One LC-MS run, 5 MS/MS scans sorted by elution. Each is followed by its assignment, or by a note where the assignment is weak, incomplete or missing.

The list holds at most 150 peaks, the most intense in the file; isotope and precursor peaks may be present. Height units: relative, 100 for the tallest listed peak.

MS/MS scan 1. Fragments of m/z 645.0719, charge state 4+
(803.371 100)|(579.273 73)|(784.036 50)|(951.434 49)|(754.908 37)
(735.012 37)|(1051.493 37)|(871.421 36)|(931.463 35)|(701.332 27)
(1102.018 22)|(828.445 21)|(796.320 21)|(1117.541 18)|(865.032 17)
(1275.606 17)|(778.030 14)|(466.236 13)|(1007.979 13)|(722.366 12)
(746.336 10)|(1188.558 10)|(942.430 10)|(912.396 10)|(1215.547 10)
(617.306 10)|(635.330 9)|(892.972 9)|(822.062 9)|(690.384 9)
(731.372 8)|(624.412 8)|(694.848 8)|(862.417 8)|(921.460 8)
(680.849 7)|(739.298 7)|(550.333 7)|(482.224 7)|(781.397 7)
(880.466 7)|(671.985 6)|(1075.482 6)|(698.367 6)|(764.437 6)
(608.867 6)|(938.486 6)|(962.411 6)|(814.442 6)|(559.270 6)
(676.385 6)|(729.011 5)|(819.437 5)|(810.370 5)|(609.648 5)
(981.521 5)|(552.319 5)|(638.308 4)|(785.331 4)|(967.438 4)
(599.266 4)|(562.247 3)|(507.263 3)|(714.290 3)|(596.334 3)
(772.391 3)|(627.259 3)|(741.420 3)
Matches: {"ILFTSIC[Carbamidomethyl]HTDLSAWKGENEAQR isolated at M+1": 0.99}
Share of listed intensity explained: 55%
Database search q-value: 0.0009
Order not fixed by the main ion series: F3-T4, H8-D10, N18-E19, A20-R22
Assignments: 466.236 y8++, 559.270 y9++, 617.306 y5, 638.308 y11++, 694.848 b12++, 701.332 y18+++, 735.012 b19+++, 746.336 y6, 784.036 y20+++, 803.371 y7, 862.417 y15-H2O++, 871.421 y15++, 931.463 y8, 942.430 y16-H2O++, 951.434 y16++, 1007.979 y17++, 1051.493 y18++, 1102.018 b19++, 1117.541 y9, 1188.558 b10, 1275.606 y11

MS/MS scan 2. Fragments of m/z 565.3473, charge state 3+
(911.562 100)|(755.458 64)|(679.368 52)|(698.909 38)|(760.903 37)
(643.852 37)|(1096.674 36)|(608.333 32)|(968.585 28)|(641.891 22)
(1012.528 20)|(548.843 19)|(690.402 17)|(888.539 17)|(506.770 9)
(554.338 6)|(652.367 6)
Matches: {"AILNSVK[Carbamidomethyl]PELLQALK": 0.30, "AILNSVKPE[Carbamidomethyl]LLQALK": 0.05, "anything else": 0.65}
Positional isomers that this scan does not fully resolve.
Assignments (best match): 548.843 y9++, 641.891 y11++, 652.367 int. PELLQA, 690.402 y12-NH3++, 698.909 y12++, 755.458 y13++, 911.562 y8, 1096.674 y9

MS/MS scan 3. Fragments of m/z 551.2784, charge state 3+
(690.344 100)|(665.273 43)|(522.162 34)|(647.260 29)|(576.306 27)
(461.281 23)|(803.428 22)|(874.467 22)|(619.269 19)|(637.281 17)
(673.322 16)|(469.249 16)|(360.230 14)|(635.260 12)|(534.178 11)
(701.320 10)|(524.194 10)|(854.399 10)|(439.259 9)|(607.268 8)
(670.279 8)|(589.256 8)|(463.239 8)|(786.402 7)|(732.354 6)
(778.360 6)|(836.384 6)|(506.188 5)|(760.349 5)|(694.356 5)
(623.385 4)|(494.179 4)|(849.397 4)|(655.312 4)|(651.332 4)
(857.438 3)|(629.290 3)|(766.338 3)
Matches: {"DSPLDIIAINDTGGVK and an aluminium ion in place of three protons (+23.958 Da), position not fixed by the fragments": 0.40, "anything else": 0.60}
Assignments: 360.230 y4, 439.259 int. PLDI, 534.178 b5-H2O, 576.306 y6, 637.281 a6, 647.260 b6-H2O, 665.273 b6, 673.322 y7-NH3, 690.344 y7, 760.349 b7-H2O, 778.360 b7, 786.402 y8-NH3, 803.428 y8, 849.397 b8, 857.438 y9-NH3, 874.467 y9

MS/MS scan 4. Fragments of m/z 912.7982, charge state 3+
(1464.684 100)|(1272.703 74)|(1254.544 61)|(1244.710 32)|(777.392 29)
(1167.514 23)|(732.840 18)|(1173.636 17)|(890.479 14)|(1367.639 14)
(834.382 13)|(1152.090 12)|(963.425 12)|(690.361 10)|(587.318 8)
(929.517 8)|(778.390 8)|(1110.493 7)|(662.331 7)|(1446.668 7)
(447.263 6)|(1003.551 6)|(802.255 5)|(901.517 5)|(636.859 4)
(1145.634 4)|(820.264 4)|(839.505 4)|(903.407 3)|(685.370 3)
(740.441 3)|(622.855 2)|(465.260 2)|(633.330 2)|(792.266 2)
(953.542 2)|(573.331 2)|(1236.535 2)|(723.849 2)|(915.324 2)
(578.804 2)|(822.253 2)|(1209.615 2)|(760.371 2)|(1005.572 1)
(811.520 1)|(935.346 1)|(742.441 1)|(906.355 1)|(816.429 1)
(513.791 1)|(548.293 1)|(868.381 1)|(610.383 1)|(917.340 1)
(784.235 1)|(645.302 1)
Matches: {"VGYNPDK[Trimethyl]IPFVPISGFEGDNMIER": 0.85, "anything else": 0.15}
Precursor mass error: +3.6 ppm
Share of listed intensity explained: 78%
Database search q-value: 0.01
Order not fixed by the main ion series: V1-N4, P5-K7, G18-D19, M21-R24
Assignments: 465.260 b8++, 513.791 b9++, 548.293 y4, 578.804 b10-NH3++, 587.318 b10++, 636.859 b11++, 645.302 y5-NH3, 662.331 y5, 732.840 y13++, 740.441 int. PDK[Trimethyl]IPF, 816.429 b7, 834.382 y7, 901.517 a8, 929.517 b8, 963.425 y8, 1110.493 y9, 1145.634 a10, 1152.090 y20++, 1167.514 y10, 1173.636 b10, 1236.535 y11-H2O, 1244.710 a11, 1254.544 y11, 1272.703 b11, 1367.639 y12, 1446.668 y13-H2O, 1464.684 y13

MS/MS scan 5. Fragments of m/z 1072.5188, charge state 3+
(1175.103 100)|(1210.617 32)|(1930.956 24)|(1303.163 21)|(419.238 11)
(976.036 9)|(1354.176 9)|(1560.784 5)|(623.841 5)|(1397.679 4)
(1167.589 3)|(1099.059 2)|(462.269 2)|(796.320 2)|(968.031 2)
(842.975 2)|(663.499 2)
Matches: {"YDGSSTGQAPGEDSEVILYPQAIFRDPFR": 0.60, "anything else": 0.40}
Assignments: 419.238 y3, 623.841 y10++, 796.320 b8, 976.036 y16++, 1175.103 y20++, 1210.617 y21++, 1303.163 y23++

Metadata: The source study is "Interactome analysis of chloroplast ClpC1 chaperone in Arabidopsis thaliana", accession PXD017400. The sample originates from Arabidopsis thaliana. The sample: material: rosette leaf, StrepTactin affinity eluate. Proteins were proteolysed with trypsin. Acquisition instrument: Q Exactive.